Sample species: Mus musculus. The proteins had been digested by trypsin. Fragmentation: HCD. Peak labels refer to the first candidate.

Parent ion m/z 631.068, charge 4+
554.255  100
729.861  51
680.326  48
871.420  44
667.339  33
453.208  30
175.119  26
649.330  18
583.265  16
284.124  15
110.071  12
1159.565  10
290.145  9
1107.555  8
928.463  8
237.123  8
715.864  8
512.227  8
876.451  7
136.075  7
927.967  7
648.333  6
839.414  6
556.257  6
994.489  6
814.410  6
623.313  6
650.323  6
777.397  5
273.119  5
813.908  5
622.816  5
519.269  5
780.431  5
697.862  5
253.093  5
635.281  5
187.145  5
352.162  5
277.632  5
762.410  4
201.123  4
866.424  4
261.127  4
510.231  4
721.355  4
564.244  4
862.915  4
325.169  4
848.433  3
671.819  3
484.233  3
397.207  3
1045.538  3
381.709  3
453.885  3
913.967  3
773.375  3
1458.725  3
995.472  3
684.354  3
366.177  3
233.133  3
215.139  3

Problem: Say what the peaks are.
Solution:
175.119: y1 +R
290.145: y2 +D
453.208: y3 +Y
554.255: y4 +T
277.632: y4++
667.339: y5 +L
780.431: y6 +L
261.127: b2 +M(+15.99)L
512.227: b4 +NH
583.265: b5 +A
680.326: b6 +P
866.424: b8 +SV
994.489: b9 +Q
1107.555: b10 +I
622.816: b11++ +H
453.885: b12+++ +D
1458.725: b13 +V
729.861: b13++
519.269: b14+++ +P
813.908: b15++ +A
871.420: b16++ +D
927.967: b17++ +L
273.119: y2-NH3
649.330: y5-H2O
650.323: y5-NH3
325.169: y5-H2O++
762.410: y6-H2O
381.709: y6-H2O++
1045.538: y9-H2O
671.819: b12-NH3++
721.355: b13-NH3++
862.915: b16-NH3++
233.133: a2
484.233: a4
187.145: internal-LT-CO
215.139: internal-LT
253.093: internal-HD
284.124: internal-PAD
352.162: internal-HDV
366.177: internal-IHD
397.207: internal-PADL
110.071: Imm-H
136.075: Imm-Y
623.313: b11++ 13C
814.410: b15++ 13C
928.463: b17++ 13C

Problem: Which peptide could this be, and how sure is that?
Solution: M(+15.99)LNHAPSVQIHDVPADLLTYDR 99%

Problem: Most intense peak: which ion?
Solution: The signal at m/z 554.255 is annotated y4: the last 4 residues (TYDR), charge 1+.

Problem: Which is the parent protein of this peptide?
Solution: Histone deacetylase 3 (Hdac3, O88895), residues 368 to 389.

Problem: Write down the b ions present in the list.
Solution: b2, b4, b5, b6, b8, b9, b10, b11, b12, b13, b14, b15, b16 and b17.

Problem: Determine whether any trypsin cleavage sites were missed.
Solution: Count: 0.